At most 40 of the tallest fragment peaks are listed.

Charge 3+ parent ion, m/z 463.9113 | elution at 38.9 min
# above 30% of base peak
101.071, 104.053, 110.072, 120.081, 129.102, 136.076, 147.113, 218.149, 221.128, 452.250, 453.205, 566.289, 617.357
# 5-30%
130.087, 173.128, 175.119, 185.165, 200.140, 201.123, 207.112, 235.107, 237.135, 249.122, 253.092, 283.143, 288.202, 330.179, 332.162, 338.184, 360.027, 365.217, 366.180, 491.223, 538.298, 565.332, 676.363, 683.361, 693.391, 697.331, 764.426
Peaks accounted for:
y1 +K	147.113
y2 +A	218.149
y3 +F	365.217
y4 +S	452.250
y5 +L	565.332
y6 +Q	693.391
b2 +TV	201.123
b3 +H	338.184
b4 +D	453.205
b5 +L	566.289
b6 +M	697.331
y1-H2O	129.102
y1-NH3	130.087
y2-H2O	200.140
y6-NH3	676.363
a2	173.128
a5	538.298
int. SF-CO	207.112
int. SF	235.107
int. VH	237.135
int. HD	253.092
immonium Q	101.071
immonium M	104.053
immonium H	110.072
immonium F	120.081
Match: TVHDLMQLSFAK - very high
Formula: C62H100N16O18S
Calculated monoisotopic mass: 1388.7122 Da
Error: -0.1 ppm
Protein match: AMP-dependent synthetase/ligase domain-containing protein (PCOR1329_LOCUS56469, A0ABN9VE97)
Location: 80-91
Order taken from the database: T1-V2

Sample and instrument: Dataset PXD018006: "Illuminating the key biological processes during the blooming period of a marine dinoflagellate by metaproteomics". organism=Prorocentrum donghaiense. Conditions of this sample: material: cells (field phytoplankton); setting: coastal sea, dinoflagellate bloom area; extract: tryptic peptides, high-pH reversed-phase fraction. Peptides were produced with trypsin as the protease. Recorded with HCD fragmentation (instrument: Q Exactive HF).